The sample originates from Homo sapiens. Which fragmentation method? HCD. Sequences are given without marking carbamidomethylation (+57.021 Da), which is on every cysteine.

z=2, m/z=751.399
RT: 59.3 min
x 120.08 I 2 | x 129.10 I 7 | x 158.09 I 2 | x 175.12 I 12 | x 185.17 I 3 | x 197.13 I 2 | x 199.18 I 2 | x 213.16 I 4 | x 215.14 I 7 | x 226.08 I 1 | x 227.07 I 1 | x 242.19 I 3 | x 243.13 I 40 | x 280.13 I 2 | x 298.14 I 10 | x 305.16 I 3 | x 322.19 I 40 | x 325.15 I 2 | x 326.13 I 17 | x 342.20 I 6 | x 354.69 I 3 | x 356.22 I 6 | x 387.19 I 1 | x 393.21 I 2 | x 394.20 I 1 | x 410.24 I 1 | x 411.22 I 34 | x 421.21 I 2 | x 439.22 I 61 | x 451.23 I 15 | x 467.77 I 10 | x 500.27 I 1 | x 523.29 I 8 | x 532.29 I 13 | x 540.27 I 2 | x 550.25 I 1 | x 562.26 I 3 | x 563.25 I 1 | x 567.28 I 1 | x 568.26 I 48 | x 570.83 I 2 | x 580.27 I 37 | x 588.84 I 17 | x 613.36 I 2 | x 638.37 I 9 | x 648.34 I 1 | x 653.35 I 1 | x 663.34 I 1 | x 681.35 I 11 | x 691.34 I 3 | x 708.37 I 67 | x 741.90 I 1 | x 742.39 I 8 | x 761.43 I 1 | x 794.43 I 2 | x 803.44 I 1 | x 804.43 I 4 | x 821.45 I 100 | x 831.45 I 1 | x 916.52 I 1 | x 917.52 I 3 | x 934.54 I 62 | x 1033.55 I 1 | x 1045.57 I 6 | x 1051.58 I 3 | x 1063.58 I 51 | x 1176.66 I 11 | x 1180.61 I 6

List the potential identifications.
1) [Gln->pyro-Glu]-QDVLEILKEEFR (99%)

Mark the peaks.
175.12 is y1+, 322.19 is y2+, 451.23 is y3+, 580.27 is y4+, 708.37 is y5+, 821.45 is y6+, 934.54 is y7+, 467.77 is y7++, 1063.58 is y8+, 532.29 is y8++, 1176.66 is y9+, 588.84 is y9++, 638.37 is y10++, 227.07 is b2+, 326.13 is b3+, 439.22 is b4+, 568.26 is b5+, 681.35 is b6+, 794.43 is b7+, 1051.58 is b9+, 1180.61 is b10+, 158.09 is y1-NH3+, 305.16 is y2-NH3+, 562.26 is y4-H2O+, 691.34 is y5-NH3+, 803.44 is y6-H2O+, 804.43 is y6-NH3+, 916.52 is y7-H2O+, 917.52 is y7-NH3+, 1045.57 is y8-H2O+, 523.29 is y8-H2O++, 421.21 is b4-H2O+, 550.25 is b5-H2O+, 663.34 is b6-H2O+, 298.14 is a3+, 411.22 is a4+, 540.27 is a5+, 653.35 is a6+, 742.39 is parent-H2O++, 185.17 is int. VL-CO, 213.16 is int. VL, 215.14 is int. LE-CO, 242.19 is int. LK, 243.13 is int. LE, 342.20 is int. VLE, 356.22 is int. LEI, 387.19 is int. KEE, 500.27 is int. LKEE, 120.08 is immonium F

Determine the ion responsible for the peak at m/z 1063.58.
That peak, m/z 1063.58, is y8+: the last 8 residues (EILKEEFR), charge 1+.

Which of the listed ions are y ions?
y1, y2, y3, y4, y5, y6, y7, y8, y9 and y10.